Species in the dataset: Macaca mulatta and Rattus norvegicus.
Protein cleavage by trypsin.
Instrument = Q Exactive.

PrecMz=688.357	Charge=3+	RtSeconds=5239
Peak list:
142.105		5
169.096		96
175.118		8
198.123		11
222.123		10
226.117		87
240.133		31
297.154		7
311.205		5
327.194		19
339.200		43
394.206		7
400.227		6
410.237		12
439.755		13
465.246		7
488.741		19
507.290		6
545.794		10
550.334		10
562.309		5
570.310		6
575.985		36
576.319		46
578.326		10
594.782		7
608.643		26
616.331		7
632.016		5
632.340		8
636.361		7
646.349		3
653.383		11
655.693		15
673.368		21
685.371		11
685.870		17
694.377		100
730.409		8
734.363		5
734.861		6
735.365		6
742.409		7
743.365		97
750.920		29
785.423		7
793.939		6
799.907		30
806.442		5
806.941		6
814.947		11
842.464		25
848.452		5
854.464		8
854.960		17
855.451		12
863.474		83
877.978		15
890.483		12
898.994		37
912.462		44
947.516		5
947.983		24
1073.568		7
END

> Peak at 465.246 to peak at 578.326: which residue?
They sit 113.080 apart, and that matches leucine or isoleucine (L/I) (residue mass 113.084).

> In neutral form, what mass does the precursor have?
2062.049 Da, found by subtracting 1.00728 from the m/z and multiplying the difference by 3.

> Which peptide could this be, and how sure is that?
APAPQLPSIPDRS(ph)PRPQR
ID confidence: 0.99

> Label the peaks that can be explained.
y12-H3PO4++ at 694.377 | y12++ at 743.365 | b2+ at 169.096 | PQ internal at 226.117 | y15-H3PO4++ at 863.474 | y15++ at 912.462 | PQL internal at 339.200 | y16-H3PO4++ at 898.994 | b3+ at 240.133 | y13++ at 799.907 | y13-H3PO4++ at 750.920 | y15+++ at 608.643 | y16++ at 947.983 | y7++ at 488.741 | y5++ at 327.194 | prec-H3PO4+++ at 655.693 | y7-H3PO4++ at 439.755 | APQL internal at 410.237 | y5+ at 653.383 | PQ-CO internal at 198.123 | y14-H3PO4++ at 814.947 | a6+ at 550.334 | b6+ at 578.326 | b3-H2O+ at 222.123 | y9-H3PO4++ at 545.794 | y1+ at 175.118 | b5+ at 465.246 | APQ internal at 297.154 | PAPQ internal at 394.206 | y9++ at 594.782 | y12-H2O++ M+2 at 735.365 | y3+ at 400.227 | PAPQL internal at 507.290 | y12-H2O++ M+1 at 734.861 | y12-H2O++ at 734.363 | y17-H3PO4++ at 947.516